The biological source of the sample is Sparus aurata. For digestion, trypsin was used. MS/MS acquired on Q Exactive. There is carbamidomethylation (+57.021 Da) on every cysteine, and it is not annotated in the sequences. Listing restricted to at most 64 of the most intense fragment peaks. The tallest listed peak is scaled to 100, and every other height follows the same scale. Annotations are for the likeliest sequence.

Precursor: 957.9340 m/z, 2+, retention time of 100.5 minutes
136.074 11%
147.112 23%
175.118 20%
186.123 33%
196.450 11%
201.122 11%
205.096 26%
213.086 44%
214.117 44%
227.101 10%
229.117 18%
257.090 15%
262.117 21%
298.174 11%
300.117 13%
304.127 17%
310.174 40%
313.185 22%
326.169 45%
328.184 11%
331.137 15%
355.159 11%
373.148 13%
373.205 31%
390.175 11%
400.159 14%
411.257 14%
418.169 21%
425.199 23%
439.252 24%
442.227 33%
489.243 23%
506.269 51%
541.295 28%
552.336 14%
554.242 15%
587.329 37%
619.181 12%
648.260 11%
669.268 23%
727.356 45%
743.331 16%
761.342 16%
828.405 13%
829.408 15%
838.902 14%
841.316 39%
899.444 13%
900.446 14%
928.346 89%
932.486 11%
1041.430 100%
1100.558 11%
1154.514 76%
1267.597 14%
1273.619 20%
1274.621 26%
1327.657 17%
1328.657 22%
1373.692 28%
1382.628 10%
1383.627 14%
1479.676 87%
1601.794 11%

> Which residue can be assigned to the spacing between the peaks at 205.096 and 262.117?
The peaks are 57.021 apart, matching glycine (G) with residue mass 57.021.

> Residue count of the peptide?
A total of 18 residues.

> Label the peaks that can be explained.
147.112 y1 +K, 310.174 y2 +Y, 425.199 y3 +D, 554.242 y4 +E, 669.268 y5 +D, 841.316 y7 +GD, 928.346 y8 +S, 1041.430 y9 +L, 1154.514 y10 +I, 1267.597 y11 +I, 1382.628 y12 +D, 1479.676 y13 +P, 205.096 b2 +FG, 262.117 b3 +G, 648.260 b7, 761.342 b8 +I, 331.137 b4-H2O, 418.169 b5-H2O, 743.331 b8-H2O, 201.122 LS internal, 213.086 PD internal, 229.117 DI internal, 300.117 SPD internal, 326.169 PDI internal, 439.252 PDII internal, 552.336 PDIIL internal, 136.074 Y immonium, 1383.627 y12 M+1

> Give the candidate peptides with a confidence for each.
FGGSSPDIILSGDDEDYK (secure)
Further peaks fit a co-eluting peptide: NVVEVVSSSLATPEQPEK, charge 2, m/z 957.00; its peaks: 214.117 b2, 313.185 b3, 373.205 y3, 442.227 b4, 541.295 b5, 727.356 y6, 828.405 y7, 899.444 y8, 1273.619 y12